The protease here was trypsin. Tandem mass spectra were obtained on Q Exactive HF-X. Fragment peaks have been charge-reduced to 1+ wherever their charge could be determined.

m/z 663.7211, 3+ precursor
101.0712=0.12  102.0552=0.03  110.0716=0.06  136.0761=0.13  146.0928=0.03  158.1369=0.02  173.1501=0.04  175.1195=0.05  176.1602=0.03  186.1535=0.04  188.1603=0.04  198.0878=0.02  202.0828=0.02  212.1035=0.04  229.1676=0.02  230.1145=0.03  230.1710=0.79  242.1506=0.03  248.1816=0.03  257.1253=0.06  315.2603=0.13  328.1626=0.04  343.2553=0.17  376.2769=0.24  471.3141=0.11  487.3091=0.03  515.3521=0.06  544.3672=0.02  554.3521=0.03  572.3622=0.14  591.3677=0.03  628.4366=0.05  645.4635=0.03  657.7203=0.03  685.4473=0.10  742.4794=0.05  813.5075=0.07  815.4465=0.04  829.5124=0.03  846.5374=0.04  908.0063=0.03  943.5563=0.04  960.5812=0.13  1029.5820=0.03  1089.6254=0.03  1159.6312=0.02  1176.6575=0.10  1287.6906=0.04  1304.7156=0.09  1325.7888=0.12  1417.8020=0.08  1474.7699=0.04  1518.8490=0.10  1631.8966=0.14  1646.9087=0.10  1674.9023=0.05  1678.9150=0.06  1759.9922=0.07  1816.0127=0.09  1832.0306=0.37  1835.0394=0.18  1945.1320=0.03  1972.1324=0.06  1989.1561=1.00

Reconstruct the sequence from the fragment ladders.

Precursor record: m/z 663.7211 | charge 3+ | neutral mass 1988.141 Da.

y ladder, read from the C-terminal end, beginning with water plus a proton (19.018):
y1 376.2769: +357.2591 = K(+229.16)
y3 645.4635: +269.1866 = a gap that fits L/I + R (order open)
y5 846.5374: +201.0739 = a gap that fits N + S (order open)
y6 960.5812: +114.0438 = N
y7 1089.6254: +129.0442 = E
y8 1176.6575: +87.0321 = S
y9 1304.7156: +128.0581 = Q
y10 1417.8020: +113.0864 = L/I
y11 1518.8490: +101.0470 = T
y12 1646.9087: +128.0597 = Q
What remains between the final y ion and the whole peptide (MH+)? 342.24 = L/I with the terminal +229.16

b series, reading in from the N-terminus, initial value a proton (1.007):
b1 343.2553: +342.2480 = L/I with the terminal +229.16
b2 471.3141: +128.0588 = Q
b3 572.3622: +101.0481 = T
b4 685.4473: +113.0851 = L/I
b5 813.5075: +128.0602 = Q
b7 1029.5820: +216.0745 = a gap that fits D + T, or E + S (order open)

So far the sequence reads [+229.1629]-LQTLQSEN[gap 201.0739][gap 269.1866]K[+229.1629], with masses in place of the unread parts. L = Leu or Ile.

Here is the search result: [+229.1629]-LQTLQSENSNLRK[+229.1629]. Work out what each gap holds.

201.0739 = SN (calculated 201.075)
269.1866 = LR (calculated 269.185)
Its calculated mass is 1988.142 Da, and the precursor gives 1988.141.

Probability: 99%
Peak labels: 1989.1561 precursor, 230.1710 intact tag, 376.2769 y1, 343.2553 b1, 572.3622 b3, 315.2603 a1, 960.5812 y6, 101.0712 imm(Q), 471.3141 b2, 1646.9087 y12, 1176.6575 y8, 1518.8490 y11, 685.4473 b4, 1304.7156 y9, 1417.8020 y10, 813.5075 b5, 515.3521 y2-NH3, 742.4794 y4-NH3, 628.4366 y3-NH3, 846.5374 y5, 815.4465 y12-NH3++, 943.5563 y6-NH3, 1287.6906 y9-NH3, 657.7203 precursor-H2O+++, 102.0552 imm(E), 1089.6254 y7, 1029.5820 b7, 829.5124 y5-NH3, 645.4635 y3, 554.3521 b3-H2O, 1159.6312 y8-NH3, 544.3672 a3